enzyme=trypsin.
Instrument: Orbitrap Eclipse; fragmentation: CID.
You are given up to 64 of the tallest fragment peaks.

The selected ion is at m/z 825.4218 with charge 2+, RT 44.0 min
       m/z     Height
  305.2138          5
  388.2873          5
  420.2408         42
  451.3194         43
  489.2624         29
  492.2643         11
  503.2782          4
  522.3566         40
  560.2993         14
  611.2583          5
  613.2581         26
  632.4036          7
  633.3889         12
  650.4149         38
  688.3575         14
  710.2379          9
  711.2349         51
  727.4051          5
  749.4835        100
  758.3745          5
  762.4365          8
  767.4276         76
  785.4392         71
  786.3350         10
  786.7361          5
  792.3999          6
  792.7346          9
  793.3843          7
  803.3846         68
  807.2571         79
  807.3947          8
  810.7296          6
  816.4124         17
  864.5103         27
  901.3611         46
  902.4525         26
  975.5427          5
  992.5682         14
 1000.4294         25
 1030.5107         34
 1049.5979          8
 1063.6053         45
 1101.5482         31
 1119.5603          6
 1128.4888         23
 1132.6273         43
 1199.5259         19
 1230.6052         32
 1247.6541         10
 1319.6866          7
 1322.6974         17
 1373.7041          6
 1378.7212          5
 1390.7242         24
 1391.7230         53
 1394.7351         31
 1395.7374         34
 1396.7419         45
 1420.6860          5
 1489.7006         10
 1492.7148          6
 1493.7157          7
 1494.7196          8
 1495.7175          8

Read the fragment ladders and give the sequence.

With m/z 825.4218 and charge 2+, the precursor has a neutral mass of 1648.829 Da.

y series | from C-terminus | start H2O + H+ (19.018):
y1 451.3194: +432.3016 = K(+304.21)
y2 522.3566: +71.0372 = A
y3 650.4149: +128.0583 = Q
y4 749.4835: +99.0686 = V
y5 864.5103: +115.0268 = D
y6 992.5682: +128.0579 = Q
y7 1063.6053: +71.0371 = A
y8 1230.6052: +166.9999 = S(+79.97)
From the last y ion to the whole peptide (MH+): 419.23 = D with the terminal +304.21

b series (read from the N-terminus; start 1.007, a proton):
b1 420.2408: +419.2335 = D with the terminal +304.21
b? 786.3350: +366.0942 = an unassigned stretch
b? 901.3611: +115.0261 = D
b? 1000.4294: +99.0683 = V
b? 1128.4888: +128.0594 = Q
b? 1199.5259: +71.0371 = A
Interval from the last b ion to the full peptide (MH+ less H2O): 432.30 = K(+304.21)

The match is the peptide [+304.2071]-DS[+79.9663]AQDVQAK[+304.2071]. Its calculated mass is 1648.832 Da.

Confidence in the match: almost certain, 99%
Assignments:
749.4835: y4
803.3846: b5-H3PO4
901.3611: b5
1063.6053: y7
1132.6273: y8-H3PO4
451.3194: y1
420.2408: b1
522.3566: y2
650.4149: y3
1030.5107: b7-H3PO4
1230.6052: y8
1101.5482: b8-H3PO4
489.2624: b2-H3PO4
864.5103: y5
902.4525: b6-H3PO4
1000.4294: b6
1128.4888: b7
1199.5259: b8
816.4124: precursor-H2O^2
992.5682: y6
560.2993: b3-H3PO4
688.3575: b4-H3PO4
633.3889: y3-NH3
786.3350: b4
632.4036: y3-H2O
305.2138: intact tag
975.5427: y6-NH3